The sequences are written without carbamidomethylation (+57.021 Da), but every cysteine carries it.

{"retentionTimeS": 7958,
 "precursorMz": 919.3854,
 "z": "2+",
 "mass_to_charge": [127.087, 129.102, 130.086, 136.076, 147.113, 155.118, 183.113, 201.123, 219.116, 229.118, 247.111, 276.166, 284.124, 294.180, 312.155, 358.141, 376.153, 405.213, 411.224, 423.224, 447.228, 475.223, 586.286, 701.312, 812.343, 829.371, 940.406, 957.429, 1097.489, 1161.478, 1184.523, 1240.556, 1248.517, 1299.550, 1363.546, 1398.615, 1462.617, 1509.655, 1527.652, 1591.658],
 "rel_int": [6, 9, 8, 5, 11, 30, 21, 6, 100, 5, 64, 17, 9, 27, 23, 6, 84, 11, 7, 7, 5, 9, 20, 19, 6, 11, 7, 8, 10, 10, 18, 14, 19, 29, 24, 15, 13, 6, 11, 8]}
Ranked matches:
* M[+15.9949]VEVDSGM[+15.9949]QQDYEFK - confident, 99%
Mods: oxidation on M1 and oxidation on M8; Calculated monoisotopic mass: 1836.7546 Da; Mass error: +0.9 ppm; Intensity explained: 89%; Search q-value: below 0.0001; Protein match: Lamin-B2 (lmnb2, B3DFN3); Taxon: Danio rerio; Order not fixed by the main ion series: M1-V2, G7-M8
Ion assignments: 129.102 y1-H2O | 130.086 y1-NH3 | 136.076 Y immonium | 147.113 y1 | 183.113 b2-CH4SO | 201.123 internal VE-CO | 219.116 a2 | 229.118 internal VE | 247.111 b2 | 294.180 y2 | 312.155 b3-CH4SO | 358.141 b3-H2O | 376.153 b3 | 405.213 y3-H2O | 411.224 b4-CH4SO | 423.224 y3 | 447.228 a4 | 475.223 b4 | 586.286 y4 | 701.312 y5 | 812.343 y6-NH3 | 829.371 y6 | 940.406 y7-NH3 | 957.429 y7 | 1097.489 y9-CH4SO | 1161.478 y9 | 1184.523 y10-CH4SO | 1248.517 y10 | 1299.550 y11-CH4SO | 1363.546 y11 | 1398.615 y12-CH4SO | 1462.617 y12 | 1527.652 y13-CH4SO | 1591.658 y13

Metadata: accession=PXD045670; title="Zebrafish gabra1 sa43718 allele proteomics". The sample derives from Danio rerio. Experimental condition: material: whole brain homogenate. Enzyme used for proteolysis: trypsin. MS/MS acquired on Q Exactive.